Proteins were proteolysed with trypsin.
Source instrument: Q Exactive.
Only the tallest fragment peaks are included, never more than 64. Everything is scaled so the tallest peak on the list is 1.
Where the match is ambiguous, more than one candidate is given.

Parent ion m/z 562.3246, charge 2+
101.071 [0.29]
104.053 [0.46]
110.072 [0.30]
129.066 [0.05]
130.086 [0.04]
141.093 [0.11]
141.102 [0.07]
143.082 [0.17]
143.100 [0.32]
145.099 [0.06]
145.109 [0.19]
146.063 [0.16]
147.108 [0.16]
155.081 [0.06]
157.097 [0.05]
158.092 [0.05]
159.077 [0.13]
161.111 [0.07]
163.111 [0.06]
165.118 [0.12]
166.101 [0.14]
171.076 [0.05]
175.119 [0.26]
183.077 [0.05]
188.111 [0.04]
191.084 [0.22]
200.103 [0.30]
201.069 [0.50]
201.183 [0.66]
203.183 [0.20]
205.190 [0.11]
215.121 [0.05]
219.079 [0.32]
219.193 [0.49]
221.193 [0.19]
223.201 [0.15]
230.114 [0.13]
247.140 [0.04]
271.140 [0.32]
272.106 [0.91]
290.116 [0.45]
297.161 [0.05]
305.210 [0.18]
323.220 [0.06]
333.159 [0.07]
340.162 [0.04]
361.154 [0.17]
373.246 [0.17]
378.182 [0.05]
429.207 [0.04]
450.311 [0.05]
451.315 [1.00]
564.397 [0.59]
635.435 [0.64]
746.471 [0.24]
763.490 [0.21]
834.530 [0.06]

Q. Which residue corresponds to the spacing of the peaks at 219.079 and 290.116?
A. It works out to 71.037, which fits alanine (A) (residue mass 71.037).

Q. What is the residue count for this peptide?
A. It has 8 residues.

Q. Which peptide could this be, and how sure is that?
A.
* MSAAQALK(+304.21) (prob. 99%)

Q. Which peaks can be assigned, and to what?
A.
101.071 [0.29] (immonium Q)
104.053 [0.46] (immonium M)
110.072 [0.30] (?)
129.066 [0.05] (?)
130.086 [0.04] (?)
141.093 [0.11] (?)
141.102 [0.07] (?)
143.082 [0.17] (internal-AA)
143.100 [0.32] (?)
145.099 [0.06] (?)
145.109 [0.19] (?)
146.063 [0.16] (?)
147.108 [0.16] (?)
155.081 [0.06] (?)
157.097 [0.05] (?)
158.092 [0.05] (?)
159.077 [0.13] (internal-SA)
161.111 [0.07] (?)
163.111 [0.06] (?)
165.118 [0.12] (?)
166.101 [0.14] (?)
171.076 [0.05] (?)
175.119 [0.26] (?)
183.077 [0.05] (?)
188.111 [0.04] (?)
191.084 [0.22] (a2)
200.103 [0.30] (internal-AQ)
201.069 [0.50] (b2-H2O)
201.183 [0.66] (?)
203.183 [0.20] (?)
205.190 [0.11] (?)
215.121 [0.05] (?)
219.079 [0.32] (b2)
219.193 [0.49] (?)
221.193 [0.19] (?)
223.201 [0.15] (?)
230.114 [0.13] (internal-SAA)
247.140 [0.04] (?)
271.140 [0.32] (internal-AAQ)
272.106 [0.91] (b3-H2O)
290.116 [0.45] (b3)
297.161 [0.05] (?)
305.210 [0.18] (tag ion)
323.220 [0.06] (?)
333.159 [0.07] (a4)
340.162 [0.04] (?)
361.154 [0.17] (b4)
373.246 [0.17] (?)
378.182 [0.05] (?)
429.207 [0.04] (?)
450.311 [0.05] (?)
451.315 [1.00] (y1)
564.397 [0.59] (y2)
635.435 [0.64] (y3)
746.471 [0.24] (y4-NH3)
763.490 [0.21] (y4)
834.530 [0.06] (y5)